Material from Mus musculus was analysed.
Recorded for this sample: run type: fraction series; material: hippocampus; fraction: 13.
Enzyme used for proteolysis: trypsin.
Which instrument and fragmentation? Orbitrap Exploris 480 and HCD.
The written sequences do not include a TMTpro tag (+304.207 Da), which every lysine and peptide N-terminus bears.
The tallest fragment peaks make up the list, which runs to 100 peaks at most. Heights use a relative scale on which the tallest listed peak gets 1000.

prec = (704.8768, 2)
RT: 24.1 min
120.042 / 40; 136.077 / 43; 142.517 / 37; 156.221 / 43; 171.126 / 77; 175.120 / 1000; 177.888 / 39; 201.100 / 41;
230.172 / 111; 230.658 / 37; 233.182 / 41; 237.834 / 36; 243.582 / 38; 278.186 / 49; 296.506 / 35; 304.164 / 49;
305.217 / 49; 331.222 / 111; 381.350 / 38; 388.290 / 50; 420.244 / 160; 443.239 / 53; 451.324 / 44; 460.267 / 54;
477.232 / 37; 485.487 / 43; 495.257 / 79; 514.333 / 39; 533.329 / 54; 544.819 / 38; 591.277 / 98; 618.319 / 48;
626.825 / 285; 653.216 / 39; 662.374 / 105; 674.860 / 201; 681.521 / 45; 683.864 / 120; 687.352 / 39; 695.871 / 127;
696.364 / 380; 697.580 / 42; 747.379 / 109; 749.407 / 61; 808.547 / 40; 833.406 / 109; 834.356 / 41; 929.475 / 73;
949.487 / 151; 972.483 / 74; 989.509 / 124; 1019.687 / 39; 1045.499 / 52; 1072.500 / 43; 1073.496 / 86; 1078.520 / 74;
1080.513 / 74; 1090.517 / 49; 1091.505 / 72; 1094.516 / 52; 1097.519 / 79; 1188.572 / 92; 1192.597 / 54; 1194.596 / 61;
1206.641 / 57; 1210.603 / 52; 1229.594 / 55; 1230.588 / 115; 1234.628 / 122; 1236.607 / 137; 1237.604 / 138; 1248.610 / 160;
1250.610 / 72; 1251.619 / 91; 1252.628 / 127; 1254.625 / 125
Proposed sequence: DLESAEERR
Confidence: confident
Chemical formula: C51[13C]7H98N16[15N]2O22
Calculated mass: 1407.7279 Da
Precursor error: +7.9 ppm
Matched intensity: 42%
Bond coverage: 7 of 8
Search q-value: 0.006
Protein match: 26S proteasome non-ATPase regulatory subunit 3 (Psmd3, P14685)
Position in protein: 500-508
Precursor neutral mass: 1407.739 Da
Order not fixed by the main ion series: A5-E6
Identified fragments:
175.120	y(1)
696.364	p-17^2
420.244	b(1)
949.487	b(6)
695.871	p-18^2
989.509	y(8)
1234.628	b(8)
331.222	y(2)
747.379	y(6)
662.374	b(3)
495.257	y(8)^2
1078.520	b(7)
972.483	y(8)-17
749.407	b(4)
1206.641	a(8)
460.267	y(3)
533.329	b(2)
443.239	y(3)-17
305.217	whole tag